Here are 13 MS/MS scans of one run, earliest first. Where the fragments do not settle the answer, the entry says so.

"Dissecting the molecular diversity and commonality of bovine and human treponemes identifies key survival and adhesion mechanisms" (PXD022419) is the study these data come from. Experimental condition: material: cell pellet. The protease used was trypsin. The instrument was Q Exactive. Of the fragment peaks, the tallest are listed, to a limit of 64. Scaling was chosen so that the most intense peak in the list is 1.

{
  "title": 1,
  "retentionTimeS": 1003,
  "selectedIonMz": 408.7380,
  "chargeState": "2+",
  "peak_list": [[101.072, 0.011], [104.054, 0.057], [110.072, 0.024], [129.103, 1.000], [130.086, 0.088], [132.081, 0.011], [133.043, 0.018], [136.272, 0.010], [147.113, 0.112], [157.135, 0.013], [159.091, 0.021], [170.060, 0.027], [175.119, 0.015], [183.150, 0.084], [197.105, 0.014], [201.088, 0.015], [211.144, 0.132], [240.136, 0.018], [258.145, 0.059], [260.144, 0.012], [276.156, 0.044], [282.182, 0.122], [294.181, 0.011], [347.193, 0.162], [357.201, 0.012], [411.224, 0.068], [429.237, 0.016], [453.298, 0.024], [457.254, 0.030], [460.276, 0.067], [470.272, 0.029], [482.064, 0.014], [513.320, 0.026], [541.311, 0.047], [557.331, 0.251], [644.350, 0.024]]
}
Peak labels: 147.113 = y1, 276.156 = y2, 347.193 = y3, 460.276 = y4, 557.331 = y5, 260.144 = b2, 357.201 = b3, 470.272 = b4, 541.311 = b5, 129.103 = y1-18, 130.086 = y1-17, 258.145 = y2-18, 513.320 = a5, 282.182 = int. PLA, 411.224 = int. PLAE, 104.054 = imm M
Assignment: MKPLAEK [0.99]
Precursor neutral mass: 815.461 Da

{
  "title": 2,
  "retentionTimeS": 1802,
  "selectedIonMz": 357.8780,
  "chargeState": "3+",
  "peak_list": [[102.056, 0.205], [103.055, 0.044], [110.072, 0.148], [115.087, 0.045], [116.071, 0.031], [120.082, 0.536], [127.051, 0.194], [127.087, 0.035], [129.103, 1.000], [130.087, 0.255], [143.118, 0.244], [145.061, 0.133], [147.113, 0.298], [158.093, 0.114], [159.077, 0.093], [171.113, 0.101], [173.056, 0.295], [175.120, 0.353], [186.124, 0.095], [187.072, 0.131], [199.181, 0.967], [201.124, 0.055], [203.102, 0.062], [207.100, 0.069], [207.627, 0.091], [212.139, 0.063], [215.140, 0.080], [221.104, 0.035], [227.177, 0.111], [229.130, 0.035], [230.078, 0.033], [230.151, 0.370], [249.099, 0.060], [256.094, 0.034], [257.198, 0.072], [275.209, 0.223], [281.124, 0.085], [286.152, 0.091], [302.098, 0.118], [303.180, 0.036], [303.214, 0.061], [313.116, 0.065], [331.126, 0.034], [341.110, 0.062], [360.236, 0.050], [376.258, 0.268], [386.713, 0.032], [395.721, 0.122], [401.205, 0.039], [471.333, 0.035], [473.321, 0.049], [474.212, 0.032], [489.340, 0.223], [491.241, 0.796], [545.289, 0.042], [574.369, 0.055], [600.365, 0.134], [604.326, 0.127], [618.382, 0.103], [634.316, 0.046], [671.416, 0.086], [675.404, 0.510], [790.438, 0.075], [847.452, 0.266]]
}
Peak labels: 175.120 = y1, 303.214 = y2, 360.236 = y3, 473.321 = y4, 574.369 = y5, 671.416 = y6, 401.205 = b4, 158.093 = y1-17, 203.102 = a2, 102.056 = imm E
Assignment: TEGIPTLGKR [0.90]
Precursor neutral mass: 1070.612 Da

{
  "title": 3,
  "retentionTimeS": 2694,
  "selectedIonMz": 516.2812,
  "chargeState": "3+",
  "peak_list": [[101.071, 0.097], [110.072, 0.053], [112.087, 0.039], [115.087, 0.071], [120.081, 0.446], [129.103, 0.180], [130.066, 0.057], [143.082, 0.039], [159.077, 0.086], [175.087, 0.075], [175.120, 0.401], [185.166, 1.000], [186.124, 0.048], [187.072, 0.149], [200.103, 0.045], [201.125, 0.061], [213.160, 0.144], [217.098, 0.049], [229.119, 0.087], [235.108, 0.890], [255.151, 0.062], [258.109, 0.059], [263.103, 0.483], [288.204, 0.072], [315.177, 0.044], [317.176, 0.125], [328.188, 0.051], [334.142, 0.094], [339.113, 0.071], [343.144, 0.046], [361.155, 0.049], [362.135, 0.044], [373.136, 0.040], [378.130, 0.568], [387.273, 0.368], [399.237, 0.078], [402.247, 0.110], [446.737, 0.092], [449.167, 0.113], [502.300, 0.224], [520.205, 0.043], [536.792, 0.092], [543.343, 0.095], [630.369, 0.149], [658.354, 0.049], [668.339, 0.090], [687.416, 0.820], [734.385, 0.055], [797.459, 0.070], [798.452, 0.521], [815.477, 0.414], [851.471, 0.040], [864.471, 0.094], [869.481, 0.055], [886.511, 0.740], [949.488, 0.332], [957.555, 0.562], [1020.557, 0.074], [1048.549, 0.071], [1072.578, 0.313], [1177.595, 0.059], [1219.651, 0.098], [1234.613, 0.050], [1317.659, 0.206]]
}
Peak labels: 175.120 = y1, 288.204 = y2, 387.273 = y3, 502.300 = y4, 687.416 = y6, 815.477 = y7, 886.511 = y8, 957.555 = y9, 1072.578 = y10, 536.792 = y10^2, 1219.651 = y11, 213.160 = b2, 328.188 = b3, 797.459 = y7-18, 798.452 = y7-17, 399.237 = y7-18^2, 869.481 = y8-17, 1317.659 = y12-17, 185.166 = a2, 115.087 = int. AA-28, 143.082 = int. AA, 159.077 = int. DA-28, 186.124 = int. GK, 187.072 = int. DA, 200.103 = int. AQ, 201.125 = int. ID-28, 229.119 = int. ID, 235.108 = int. DF-28, 258.109 = int. DAA, 263.103 = int. DF, 334.142 = int. FDA, 378.130 = int. DFD, 449.167 = int. DFDA, 101.071 = imm Q, 112.087 = imm R-17, 120.081 = imm F
Assignment: VIDFDAAQGKDVLR [0.99]
Protein match: Aminopeptidase (FUT82_05880, A0A0B7GV72)
Precursor neutral mass: 1545.822 Da
Further peaks fit a co-eluting peptide: DSSLRVPHGVEGTVIDVQR, 4+, precursor 516.78. Ions: 402.247 = y3, 658.354 = b6, 949.488 = b9, 1177.595 = b11, 1234.613 = b12

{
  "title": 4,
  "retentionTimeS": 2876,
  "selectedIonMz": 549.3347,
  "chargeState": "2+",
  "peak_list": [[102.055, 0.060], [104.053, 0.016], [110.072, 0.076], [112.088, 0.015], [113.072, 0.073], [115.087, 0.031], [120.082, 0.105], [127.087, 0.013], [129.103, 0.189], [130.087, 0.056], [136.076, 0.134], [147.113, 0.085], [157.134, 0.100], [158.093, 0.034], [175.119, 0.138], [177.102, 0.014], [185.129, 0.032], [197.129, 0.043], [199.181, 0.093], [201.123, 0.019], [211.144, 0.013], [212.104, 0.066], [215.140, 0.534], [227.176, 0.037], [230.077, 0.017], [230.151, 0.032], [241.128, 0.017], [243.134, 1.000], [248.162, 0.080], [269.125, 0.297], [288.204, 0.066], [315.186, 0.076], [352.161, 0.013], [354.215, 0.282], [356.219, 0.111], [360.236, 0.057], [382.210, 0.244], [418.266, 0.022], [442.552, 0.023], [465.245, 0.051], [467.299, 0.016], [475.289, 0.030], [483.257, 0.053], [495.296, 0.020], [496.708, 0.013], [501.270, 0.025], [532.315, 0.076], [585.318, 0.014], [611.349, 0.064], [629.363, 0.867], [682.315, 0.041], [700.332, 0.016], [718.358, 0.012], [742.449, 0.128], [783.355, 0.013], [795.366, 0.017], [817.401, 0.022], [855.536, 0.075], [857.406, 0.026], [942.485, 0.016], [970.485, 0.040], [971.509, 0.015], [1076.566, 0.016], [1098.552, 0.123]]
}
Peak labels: 147.113 = y1, 248.162 = y2, 418.266 = y4, 475.289 = y5, 532.315 = y6, 629.363 = y7, 315.186 = y7^2, 742.449 = y8, 855.536 = y9, 243.134 = b2, 356.219 = b3, 129.103 = y1-18, 130.087 = y1-17, 230.151 = y2-18, 611.349 = y7-18, 215.140 = a2, 199.181 = int. IL-28, 211.144 = int. LP, 212.104 = int. PGG, 227.176 = int. IL, 269.125 = int. PGGG, 382.210 = int. PGGGI, 483.257 = int. PGGGIT, 102.055 = imm E
Assignment: IEILPGGGITK [0.99]
Precursor neutral mass: 1096.655 Da

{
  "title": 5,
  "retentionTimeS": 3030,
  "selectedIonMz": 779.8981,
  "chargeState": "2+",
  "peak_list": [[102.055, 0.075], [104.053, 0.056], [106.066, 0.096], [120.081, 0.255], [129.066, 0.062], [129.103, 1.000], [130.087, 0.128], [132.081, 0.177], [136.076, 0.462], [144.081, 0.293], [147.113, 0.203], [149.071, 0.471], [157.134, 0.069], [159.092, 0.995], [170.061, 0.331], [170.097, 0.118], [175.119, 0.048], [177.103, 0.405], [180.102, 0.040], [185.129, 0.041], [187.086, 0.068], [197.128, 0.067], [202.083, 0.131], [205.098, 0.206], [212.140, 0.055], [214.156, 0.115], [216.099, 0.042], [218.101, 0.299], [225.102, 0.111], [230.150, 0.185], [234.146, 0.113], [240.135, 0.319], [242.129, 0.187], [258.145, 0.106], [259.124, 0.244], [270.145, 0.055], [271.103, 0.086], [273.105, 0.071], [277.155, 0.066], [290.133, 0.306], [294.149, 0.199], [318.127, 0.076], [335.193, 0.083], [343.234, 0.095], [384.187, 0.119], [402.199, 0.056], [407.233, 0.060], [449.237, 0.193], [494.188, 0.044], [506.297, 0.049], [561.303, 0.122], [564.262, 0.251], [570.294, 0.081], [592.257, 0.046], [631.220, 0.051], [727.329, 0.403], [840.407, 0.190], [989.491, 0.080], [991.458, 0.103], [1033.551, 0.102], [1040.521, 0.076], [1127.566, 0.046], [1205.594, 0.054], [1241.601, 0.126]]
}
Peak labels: 147.113 = y1, 294.149 = y2, 407.233 = y3, 570.294 = y4, 205.098 = b2, 561.303 = b5, 989.491 = b9, 129.103 = y1-18, 130.087 = y1-17, 230.150 = y2-64, 343.234 = y3-64, 506.297 = y4-64, 187.086 = b2-18, 177.103 = a2, 102.055 = imm E, 104.053 = imm M, 120.081 = imm F, 136.076 = imm Y
Assignment: GFEKVEDALYLM[+15.9949]K [0.99]
Protein match: NAD(P)-dependent alcohol dehydrogenase (adh, A0A0B7H1Q9)
Precursor neutral mass: 1557.782 Da
Further peaks fit a co-eluting peptide: WMNSSLIYDNTSK, 2+, precursor 779.87. Ions: 234.146 = y2, 318.127 = b2, 335.193 = y3, 449.237 = y4, 564.262 = y5, 727.329 = y6, 840.407 = y7, 1127.566 = y10, 1241.601 = y11

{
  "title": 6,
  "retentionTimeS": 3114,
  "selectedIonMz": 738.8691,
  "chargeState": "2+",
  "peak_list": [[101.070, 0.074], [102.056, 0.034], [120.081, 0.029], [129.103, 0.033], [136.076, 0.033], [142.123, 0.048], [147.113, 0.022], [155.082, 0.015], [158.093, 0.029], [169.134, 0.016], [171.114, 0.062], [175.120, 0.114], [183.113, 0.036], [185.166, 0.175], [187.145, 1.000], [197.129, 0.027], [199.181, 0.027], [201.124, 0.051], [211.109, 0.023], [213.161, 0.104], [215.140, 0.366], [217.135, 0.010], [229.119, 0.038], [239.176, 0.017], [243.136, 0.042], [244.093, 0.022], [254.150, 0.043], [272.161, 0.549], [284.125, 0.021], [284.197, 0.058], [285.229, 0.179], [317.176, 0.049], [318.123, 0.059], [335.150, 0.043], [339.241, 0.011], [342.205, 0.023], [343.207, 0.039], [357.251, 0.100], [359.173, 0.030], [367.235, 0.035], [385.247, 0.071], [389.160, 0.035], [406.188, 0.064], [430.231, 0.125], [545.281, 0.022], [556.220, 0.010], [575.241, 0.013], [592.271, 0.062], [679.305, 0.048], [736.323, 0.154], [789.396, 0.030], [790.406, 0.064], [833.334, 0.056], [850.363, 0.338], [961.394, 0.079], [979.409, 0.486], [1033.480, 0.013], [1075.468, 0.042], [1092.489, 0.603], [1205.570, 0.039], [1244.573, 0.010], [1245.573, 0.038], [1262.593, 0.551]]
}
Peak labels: 175.120 = y1, 335.150 = y2, 406.188 = y3, 592.271 = y4, 679.305 = y5, 736.323 = y6, 850.363 = y7, 979.409 = y8, 1092.489 = y9, 1205.570 = y10, 1262.593 = y11, 215.140 = b2, 272.161 = b3, 385.247 = b4, 158.093 = y1-17, 318.123 = y2-17, 389.160 = y3-17, 575.241 = y4-17, 833.334 = y7-17, 961.394 = y8-18, 1075.468 = y9-17, 1245.573 = y11-17, 197.129 = b2-18, 254.150 = b3-18, 367.235 = b4-18, 187.145 = a2, 357.251 = a4, 171.114 = int. IG, 243.136 = int. IE, 244.093 = int. EN, 284.197 = int. IGI, 102.056 = imm E
Assignment: TIGIIENGSWAC[+57.0215]R [0.99]
Protein match: FprA family A-type flavoprotein (FUT82_13570, A0A0B7GWN0)
Precursor neutral mass: 1475.724 Da

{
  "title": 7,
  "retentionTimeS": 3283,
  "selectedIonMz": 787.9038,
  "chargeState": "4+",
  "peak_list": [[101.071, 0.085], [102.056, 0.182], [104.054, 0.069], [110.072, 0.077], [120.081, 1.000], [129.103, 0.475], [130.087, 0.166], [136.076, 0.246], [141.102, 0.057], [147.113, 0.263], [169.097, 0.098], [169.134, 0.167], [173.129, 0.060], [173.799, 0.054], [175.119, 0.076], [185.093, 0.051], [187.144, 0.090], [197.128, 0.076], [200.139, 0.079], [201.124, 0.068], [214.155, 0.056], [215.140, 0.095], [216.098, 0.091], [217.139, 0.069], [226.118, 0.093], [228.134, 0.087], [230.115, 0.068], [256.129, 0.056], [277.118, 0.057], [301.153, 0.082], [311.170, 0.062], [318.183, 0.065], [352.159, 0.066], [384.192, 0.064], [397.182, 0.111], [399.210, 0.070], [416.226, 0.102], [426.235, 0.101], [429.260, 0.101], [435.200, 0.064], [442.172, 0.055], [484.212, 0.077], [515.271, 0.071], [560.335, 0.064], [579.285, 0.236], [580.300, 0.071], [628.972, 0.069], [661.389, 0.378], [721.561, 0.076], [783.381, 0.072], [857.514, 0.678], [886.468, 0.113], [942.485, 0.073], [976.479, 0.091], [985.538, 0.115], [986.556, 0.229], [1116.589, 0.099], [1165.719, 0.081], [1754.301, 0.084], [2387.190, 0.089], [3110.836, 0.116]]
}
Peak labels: 147.113 = y1, 560.335 = y5, 661.389 = y6, 857.514 = y8, 429.260 = y8^2, 986.556 = y9, 976.479 = b10, 129.103 = y1-18, 130.087 = y1-17, 216.098 = int. GGT, 226.118 = int. PAG, 228.134 = int. IGG, 256.129 = int. SPA, 301.153 = int. KDG, 397.182 = int. PAGGN, 426.235 = int. PVTQ, 101.071 = imm Q, 102.056 = imm E, 104.054 = imm M, 120.081 = imm F
Assignment: LKDGSMGSVTIGGTVSPAGGNFEEPVTQATLK [0.60]
Precursor neutral mass: 3147.586 Da

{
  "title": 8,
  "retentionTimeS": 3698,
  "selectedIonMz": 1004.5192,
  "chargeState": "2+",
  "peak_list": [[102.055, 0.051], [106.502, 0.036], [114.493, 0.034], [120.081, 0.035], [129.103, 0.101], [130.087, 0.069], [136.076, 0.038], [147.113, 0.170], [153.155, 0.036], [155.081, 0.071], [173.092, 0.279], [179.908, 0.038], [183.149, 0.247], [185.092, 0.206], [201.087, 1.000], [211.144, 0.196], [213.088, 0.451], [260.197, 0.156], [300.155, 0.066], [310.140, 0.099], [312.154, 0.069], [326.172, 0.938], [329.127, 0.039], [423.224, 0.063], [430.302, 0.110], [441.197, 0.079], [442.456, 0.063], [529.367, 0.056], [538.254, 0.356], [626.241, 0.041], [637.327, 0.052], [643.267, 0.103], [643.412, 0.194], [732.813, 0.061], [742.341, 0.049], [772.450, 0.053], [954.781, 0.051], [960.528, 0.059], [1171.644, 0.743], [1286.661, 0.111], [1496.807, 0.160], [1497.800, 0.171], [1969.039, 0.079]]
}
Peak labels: 147.113 = y1, 260.197 = y2, 430.302 = y4, 529.367 = y5, 643.412 = y6, 772.450 = y7, 960.528 = y9, 1171.644 = y11, 1286.661 = y12, 1496.807 = y14, 201.087 = b2, 300.155 = b3, 129.103 = y1-18, 130.087 = y1-17, 173.092 = a2, 183.149 = int. PL-28, 185.092 = int. PD-28, 211.144 = int. PL, 213.088 = int. PD, 310.140 = int. PDP, 312.154 = int. VPD, 326.172 = int. EVP, 423.224 = int. PDPL, 441.197 = int. EVPD, 538.254 = int. PDPLD, 643.267 = int. PNSTEN, 102.055 = imm E, 1497.800 = y14 iso1
Assignment: AEVPDPLDPNSTENVGLLK [0.99]
Precursor neutral mass: 2007.024 Da

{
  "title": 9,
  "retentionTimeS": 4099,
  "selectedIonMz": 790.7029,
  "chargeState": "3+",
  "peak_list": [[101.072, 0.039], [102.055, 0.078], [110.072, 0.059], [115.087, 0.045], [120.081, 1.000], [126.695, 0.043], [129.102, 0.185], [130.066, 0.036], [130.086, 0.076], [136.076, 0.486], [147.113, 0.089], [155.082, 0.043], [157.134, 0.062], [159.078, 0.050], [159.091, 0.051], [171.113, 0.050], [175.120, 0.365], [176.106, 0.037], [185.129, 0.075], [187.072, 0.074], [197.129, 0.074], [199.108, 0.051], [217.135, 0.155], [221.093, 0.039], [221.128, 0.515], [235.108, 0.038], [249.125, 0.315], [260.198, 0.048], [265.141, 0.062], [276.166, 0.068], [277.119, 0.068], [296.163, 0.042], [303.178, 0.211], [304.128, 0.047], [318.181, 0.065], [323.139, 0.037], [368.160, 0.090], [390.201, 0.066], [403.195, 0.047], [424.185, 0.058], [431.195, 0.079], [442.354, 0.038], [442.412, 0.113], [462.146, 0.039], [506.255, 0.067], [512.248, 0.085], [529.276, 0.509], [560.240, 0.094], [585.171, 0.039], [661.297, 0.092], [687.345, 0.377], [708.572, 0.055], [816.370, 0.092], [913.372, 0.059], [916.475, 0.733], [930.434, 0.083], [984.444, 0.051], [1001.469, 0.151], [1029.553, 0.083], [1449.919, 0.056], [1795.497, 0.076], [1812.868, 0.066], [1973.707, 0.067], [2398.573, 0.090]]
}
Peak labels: 175.120 = y1, 303.178 = y2, 529.276 = y4, 265.141 = y4^2, 687.345 = y6, 930.434 = y8, 1001.469 = y9, 249.125 = b2, 512.248 = y4-17, 984.444 = y9-17, 221.128 = a2, 159.078 = int. GT, 171.113 = int. TP-28, 187.072 = int. GE, 199.108 = int. TP, 277.119 = int. FE, 390.201 = int. FEL, 424.185 = int. FFE, 431.195 = int. PFGE, 560.240 = int. PFGEE, 101.072 = imm Q, 102.055 = imm E, 120.081 = imm F
Assignment: TFFELTPFGEEAANEGTPEQR [0.90]
Protein match: phenylalanine--tRNA ligase (pheS, A0A0B7GVG9)
Precursor neutral mass: 2369.087 Da

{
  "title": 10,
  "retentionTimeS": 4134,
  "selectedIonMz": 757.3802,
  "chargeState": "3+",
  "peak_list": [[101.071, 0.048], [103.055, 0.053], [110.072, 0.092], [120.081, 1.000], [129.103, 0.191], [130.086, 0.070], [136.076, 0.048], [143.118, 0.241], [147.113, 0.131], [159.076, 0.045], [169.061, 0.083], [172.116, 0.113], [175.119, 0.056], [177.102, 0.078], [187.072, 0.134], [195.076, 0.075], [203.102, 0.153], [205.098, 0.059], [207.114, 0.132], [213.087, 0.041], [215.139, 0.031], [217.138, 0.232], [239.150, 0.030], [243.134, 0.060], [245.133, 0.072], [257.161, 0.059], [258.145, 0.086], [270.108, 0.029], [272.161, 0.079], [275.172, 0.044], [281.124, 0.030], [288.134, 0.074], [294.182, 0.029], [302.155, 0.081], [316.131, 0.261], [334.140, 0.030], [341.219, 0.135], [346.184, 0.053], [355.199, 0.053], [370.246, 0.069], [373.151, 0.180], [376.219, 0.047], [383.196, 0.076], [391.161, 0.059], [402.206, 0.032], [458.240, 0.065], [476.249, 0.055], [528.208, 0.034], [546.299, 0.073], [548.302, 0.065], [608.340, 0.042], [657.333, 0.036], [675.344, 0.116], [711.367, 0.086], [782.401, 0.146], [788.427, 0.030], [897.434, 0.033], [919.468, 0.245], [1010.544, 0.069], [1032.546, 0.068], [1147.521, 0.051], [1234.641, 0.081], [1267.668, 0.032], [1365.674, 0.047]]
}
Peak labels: 175.119 = y1, 346.184 = y3, 546.299 = y5, 675.344 = y6, 788.427 = y7, 1147.521 = y10, 257.161 = b2, 370.246 = b3, 657.333 = y6-18, 239.150 = b2-18, 1234.641 = b10-18, 101.071 = imm Q
Assignment: KQIPWDELLEDDIETVGNR [0.90]
Precursor neutral mass: 2269.119 Da
Further peaks fit a co-eluting peptide: EGFGIETGLMTTIHAYTATQK, 3+, precursor 757.05. Ions: 147.113 = y1, 187.072 = b2, 275.172 = y2, 334.140 = b3, 376.219 = y3, 391.161 = b4, 548.302 = y5, 711.367 = y6, 782.401 = y7, 919.468 = y8, 1032.546 = y9

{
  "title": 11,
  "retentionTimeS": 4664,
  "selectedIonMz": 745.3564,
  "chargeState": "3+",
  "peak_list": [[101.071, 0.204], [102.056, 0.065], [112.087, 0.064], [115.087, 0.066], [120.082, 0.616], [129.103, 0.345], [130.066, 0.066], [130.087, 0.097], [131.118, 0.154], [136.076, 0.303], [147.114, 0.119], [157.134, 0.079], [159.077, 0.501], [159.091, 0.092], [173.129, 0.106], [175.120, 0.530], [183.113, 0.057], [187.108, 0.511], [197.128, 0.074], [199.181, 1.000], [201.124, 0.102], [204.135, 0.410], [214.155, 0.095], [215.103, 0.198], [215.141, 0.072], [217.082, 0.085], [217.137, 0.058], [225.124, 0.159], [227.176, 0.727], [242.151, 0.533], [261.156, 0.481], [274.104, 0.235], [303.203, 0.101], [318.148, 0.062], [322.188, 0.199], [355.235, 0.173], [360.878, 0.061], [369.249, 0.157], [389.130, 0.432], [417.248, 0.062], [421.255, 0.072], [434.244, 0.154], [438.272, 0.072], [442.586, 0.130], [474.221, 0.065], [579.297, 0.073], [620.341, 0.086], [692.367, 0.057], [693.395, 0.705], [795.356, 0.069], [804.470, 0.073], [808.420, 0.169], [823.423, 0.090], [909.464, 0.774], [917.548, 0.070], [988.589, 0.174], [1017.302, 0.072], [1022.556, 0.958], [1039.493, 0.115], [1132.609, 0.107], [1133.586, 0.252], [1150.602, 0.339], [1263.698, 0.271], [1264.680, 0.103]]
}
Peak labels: 175.120 = y1, 322.188 = y2, 579.297 = y4, 692.367 = y5, 823.423 = y6, 1039.493 = y8, 215.103 = b2, 187.108 = a2, 101.071 = imm Q, 102.056 = imm E, 112.087 = imm R-17, 120.082 = imm F
Assignment: DVLSFM[+15.9949]SASLQSEMLQEFR [0.85]
Protein match: CheR methyltransferase, SAM binding domain protein (cheR, A0A0B7GXL6)
Precursor neutral mass: 2233.047 Da
Further peaks fit a co-eluting peptide: SADDIALALSVMVGK, 2+, precursor 745.40. Ions: 147.114 = y1, 159.077 = b2, 204.135 = y2, 274.104 = b3, 303.203 = y3, 389.130 = b4, 434.244 = y4, 620.341 = y6, 804.470 = y8, 917.548 = y9, 988.589 = y10

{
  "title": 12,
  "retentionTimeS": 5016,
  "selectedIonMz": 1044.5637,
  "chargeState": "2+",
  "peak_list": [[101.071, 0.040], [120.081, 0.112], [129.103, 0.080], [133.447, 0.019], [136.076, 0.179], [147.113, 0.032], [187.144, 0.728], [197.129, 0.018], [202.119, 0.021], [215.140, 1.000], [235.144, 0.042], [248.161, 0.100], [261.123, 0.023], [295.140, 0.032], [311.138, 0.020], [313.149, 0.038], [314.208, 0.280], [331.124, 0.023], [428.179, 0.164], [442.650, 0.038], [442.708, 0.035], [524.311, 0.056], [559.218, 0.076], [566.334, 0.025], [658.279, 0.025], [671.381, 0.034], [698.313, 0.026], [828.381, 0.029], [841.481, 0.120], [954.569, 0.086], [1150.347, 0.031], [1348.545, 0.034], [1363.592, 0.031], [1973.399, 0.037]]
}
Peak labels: 147.113 = y1, 248.161 = y2, 524.311 = y4, 671.381 = y5, 841.481 = y7, 954.569 = y8, 215.140 = b2, 314.208 = b3, 129.103 = y1-18, 197.129 = b2-18, 187.144 = a2, 261.123 = int. YP, 295.140 = int. PSQ-18, 311.138 = int. FY, 313.149 = int. PSQ, 331.124 = int. SQD, 428.179 = int. PSQD, 559.218 = int. PSQDM, 101.071 = imm Q, 120.081 = imm F, 136.076 = imm Y
Assignment: TIVYPSQDMVLGLFYLTK [0.90]
Protein match: DNA-directed RNA polymerase subunit beta' (rpoC, A0AAE6M8H3)
Precursor neutral mass: 2087.113 Da

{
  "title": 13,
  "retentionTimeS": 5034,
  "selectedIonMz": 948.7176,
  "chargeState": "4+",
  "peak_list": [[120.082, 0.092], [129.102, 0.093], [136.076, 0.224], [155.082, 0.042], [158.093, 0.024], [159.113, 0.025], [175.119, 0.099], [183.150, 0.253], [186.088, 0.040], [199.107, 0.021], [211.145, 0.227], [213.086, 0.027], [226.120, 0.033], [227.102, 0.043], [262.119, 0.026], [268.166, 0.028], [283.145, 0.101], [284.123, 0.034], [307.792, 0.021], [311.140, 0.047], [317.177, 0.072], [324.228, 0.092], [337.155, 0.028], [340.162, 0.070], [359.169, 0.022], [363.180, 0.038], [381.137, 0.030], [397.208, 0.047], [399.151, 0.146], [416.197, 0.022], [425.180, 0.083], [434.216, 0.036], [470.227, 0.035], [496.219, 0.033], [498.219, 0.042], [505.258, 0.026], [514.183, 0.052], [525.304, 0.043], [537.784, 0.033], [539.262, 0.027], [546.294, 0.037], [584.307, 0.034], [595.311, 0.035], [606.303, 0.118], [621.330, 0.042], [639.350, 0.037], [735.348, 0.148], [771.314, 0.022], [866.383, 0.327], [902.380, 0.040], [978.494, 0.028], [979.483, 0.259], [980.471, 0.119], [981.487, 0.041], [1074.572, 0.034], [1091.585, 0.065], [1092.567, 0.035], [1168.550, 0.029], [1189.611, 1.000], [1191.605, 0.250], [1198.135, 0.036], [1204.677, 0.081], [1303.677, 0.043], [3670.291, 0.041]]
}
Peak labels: 175.119 = y1, 363.180 = y3, 434.216 = y4, 505.258 = y5, 606.303 = y6, 735.348 = y7, 866.383 = y8, 979.483 = y9, 1092.567 = y10, 1189.611 = y11, 595.311 = y11^2, 311.140 = b2, 425.180 = b3, 496.219 = b4, 902.380 = b8, 158.093 = y1-17, 359.169 = y7-18^2, 537.784 = y10-18^2, 283.145 = a2, 155.082 = int. PG, 183.150 = int. LP-28, 186.088 = int. NA, 199.107 = int. PE-28, 211.145 = int. LP, 213.086 = int. DP, 226.120 = int. PQ, 227.102 = int. PE, 262.119 = int. FN, 268.166 = int. PGL, 284.123 = int. PEG, 324.228 = int. LLP, 340.162 = int. NPQ, 397.208 = int. PGLE, 399.151 = int. DPEG, 498.219 = int. PEGDV, 525.304 = int. PGLEK, 639.350 = int. PGLEKN, 120.082 = imm F, 136.076 = imm Y
Assignment: YFNAAGYDPEGDVPGLEKNPQNLLPIIMETAAGMR [0.90]
Protein match: UDP-glucose 4-epimerase (galE, A0AAE6IVK3)
Precursor neutral mass: 3790.841 Da